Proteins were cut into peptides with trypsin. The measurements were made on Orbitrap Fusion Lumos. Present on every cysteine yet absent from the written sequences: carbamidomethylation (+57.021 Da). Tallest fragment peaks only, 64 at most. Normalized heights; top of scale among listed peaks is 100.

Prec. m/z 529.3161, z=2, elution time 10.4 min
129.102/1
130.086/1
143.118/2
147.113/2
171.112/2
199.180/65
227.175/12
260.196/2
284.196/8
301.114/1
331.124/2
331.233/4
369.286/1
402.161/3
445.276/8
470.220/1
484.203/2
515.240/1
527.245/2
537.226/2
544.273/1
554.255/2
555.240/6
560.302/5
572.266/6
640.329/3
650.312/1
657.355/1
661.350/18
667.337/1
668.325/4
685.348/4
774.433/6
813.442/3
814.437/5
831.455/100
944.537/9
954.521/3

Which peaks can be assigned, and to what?
147.113 y1 +K | 260.196 y2 +L | 331.233 y3 +A | 445.276 y4 +N | 560.302 y5 +D | 661.350 y6 +T | 774.433 y7 +L | 831.455 y8 +G | 944.537 y9 +I | 227.175 b2 +LI | 284.196 b3 +G | 129.102 y1-H2O | 130.086 y1-NH3 | 813.442 y8-H2O | 199.180 a2 | 143.118 internal IG-CO | 171.112 internal IG | 301.114 internal DNA | 331.124 internal TDN | 402.161 internal TDNA

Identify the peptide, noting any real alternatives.
LIGLTDNALK (confidence 0.99)

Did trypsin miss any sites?
No, none.